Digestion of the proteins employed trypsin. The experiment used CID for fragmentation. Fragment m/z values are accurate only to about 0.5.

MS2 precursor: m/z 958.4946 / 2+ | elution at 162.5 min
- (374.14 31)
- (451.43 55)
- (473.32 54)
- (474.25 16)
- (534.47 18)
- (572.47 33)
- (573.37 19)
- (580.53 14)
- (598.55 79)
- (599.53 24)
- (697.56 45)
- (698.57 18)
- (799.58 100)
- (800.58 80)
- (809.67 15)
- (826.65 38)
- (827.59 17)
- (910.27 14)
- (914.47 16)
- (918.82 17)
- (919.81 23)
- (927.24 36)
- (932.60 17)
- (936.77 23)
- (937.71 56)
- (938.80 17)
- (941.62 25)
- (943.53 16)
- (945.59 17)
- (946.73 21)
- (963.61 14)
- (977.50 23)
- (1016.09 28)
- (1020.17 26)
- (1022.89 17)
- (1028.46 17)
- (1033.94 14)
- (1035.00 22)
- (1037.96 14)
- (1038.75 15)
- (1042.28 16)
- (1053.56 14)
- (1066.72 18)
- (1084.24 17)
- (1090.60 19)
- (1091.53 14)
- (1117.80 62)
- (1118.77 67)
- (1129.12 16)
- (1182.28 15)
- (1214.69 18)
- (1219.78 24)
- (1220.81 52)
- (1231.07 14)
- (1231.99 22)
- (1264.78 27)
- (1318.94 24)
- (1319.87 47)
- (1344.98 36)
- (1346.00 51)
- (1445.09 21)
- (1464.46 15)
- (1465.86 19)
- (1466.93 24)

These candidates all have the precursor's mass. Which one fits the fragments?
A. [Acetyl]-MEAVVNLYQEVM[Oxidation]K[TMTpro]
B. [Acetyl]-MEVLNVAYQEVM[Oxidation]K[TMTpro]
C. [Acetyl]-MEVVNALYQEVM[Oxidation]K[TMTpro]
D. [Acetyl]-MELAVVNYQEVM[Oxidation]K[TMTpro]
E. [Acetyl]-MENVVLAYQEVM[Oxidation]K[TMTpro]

A fits best. b and y ions that find a matching peak: 15 for A, 10 for B, 11 for C, 11 for D and 10 for E.

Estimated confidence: 0.99
Identified fragments: 451.43 is y1; 473.32 is b4; 474.25 is b4 iso1; 572.47 is b5; 580.53 is y2-18; 598.55 is y2; 599.53 is y2 iso1; 697.56 is y3; 698.57 is y3 iso1; 799.58 is b7; 809.67 is y4-17; 826.65 is y4; 827.59 is y4 iso1; 937.71 is y5-17; 938.80 is y5-17 iso1; 945.59 is b8-17; 1090.60 is b9; 1091.53 is b9 iso1; 1117.80 is y6; 1219.78 is b10; 1318.94 is b11; 1344.98 is y8; 1465.86 is b12